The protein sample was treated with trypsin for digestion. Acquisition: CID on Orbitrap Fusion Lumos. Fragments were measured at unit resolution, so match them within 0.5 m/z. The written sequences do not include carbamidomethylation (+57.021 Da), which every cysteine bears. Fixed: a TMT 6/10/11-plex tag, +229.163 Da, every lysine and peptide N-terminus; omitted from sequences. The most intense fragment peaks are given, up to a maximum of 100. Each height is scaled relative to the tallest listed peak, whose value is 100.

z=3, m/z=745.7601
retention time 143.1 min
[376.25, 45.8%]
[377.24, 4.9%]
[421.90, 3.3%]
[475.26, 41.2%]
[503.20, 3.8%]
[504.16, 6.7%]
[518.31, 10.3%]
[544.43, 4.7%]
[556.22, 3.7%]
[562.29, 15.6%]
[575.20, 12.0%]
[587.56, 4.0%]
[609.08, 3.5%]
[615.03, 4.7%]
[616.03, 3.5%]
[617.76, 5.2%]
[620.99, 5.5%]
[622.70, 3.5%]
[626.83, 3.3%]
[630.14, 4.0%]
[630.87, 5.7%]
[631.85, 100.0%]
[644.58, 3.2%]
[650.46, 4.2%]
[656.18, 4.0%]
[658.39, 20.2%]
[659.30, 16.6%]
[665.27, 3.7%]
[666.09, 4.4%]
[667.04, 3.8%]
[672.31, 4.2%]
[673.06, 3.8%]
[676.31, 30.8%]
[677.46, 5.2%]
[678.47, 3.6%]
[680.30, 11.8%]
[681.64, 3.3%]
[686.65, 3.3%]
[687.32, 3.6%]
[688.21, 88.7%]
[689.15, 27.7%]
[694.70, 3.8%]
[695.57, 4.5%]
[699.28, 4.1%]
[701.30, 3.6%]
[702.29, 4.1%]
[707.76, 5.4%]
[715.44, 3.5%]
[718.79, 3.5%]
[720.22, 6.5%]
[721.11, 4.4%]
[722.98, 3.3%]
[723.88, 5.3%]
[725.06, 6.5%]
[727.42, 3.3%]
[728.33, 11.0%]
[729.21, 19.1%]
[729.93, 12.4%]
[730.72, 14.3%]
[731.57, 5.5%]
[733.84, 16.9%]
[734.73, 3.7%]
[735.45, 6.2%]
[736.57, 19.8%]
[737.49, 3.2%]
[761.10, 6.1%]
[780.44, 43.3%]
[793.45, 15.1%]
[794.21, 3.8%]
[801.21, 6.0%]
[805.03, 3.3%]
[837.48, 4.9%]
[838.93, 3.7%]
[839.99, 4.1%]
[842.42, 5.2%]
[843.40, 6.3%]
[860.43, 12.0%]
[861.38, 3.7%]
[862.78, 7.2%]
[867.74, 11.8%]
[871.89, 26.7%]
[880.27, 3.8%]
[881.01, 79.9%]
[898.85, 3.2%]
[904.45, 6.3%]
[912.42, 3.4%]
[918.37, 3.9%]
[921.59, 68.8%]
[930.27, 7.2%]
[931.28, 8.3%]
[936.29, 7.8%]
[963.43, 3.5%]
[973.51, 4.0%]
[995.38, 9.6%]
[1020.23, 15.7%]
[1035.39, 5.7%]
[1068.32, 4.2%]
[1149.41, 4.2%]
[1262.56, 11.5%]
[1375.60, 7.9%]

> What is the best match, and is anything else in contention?
ESFLDDVNLILANSVK, probability 0.99

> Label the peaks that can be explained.
631.85: b9(2+) | 688.21: b10(2+) | 881.01: b14(2+) | 921.59: b15-H2O(2+) | 376.25: y1 | 780.44: b12(2+) | 475.26: y2 | 676.31: y4 | 871.89: b14-H2O(2+) | 658.39: y4-H2O | 562.29: y3 | 793.45: a5 | 860.43: y6 | 575.20: b3-H2O or b8(2+) | 1262.56: b9 | 518.31: b7(2+) | 1375.60: b10 | 936.29: b6 | 843.40: y6-NH3 | 1035.39: b7 | 842.42: y6-H2O | 677.46: y4 iso1 | 377.24: y1 iso1 | 1149.41: b8 | 650.46: y10(2+) | 973.51: y7 | 918.37: b6-H2O | 861.38: y6 iso1

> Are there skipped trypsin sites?
Missed sites: 0.

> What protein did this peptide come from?
Transcription initiation factor TFIID subunit 1 (Taf1, Q80UV9), residues 1587 to 1602.

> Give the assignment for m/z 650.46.
m/z 650.46 corresponds to y10(2+), i.e. the last 10 residues (VNLILANSVK), charge 2+.

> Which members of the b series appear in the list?
b6, b7, b8, b9, b10, b12 and b14.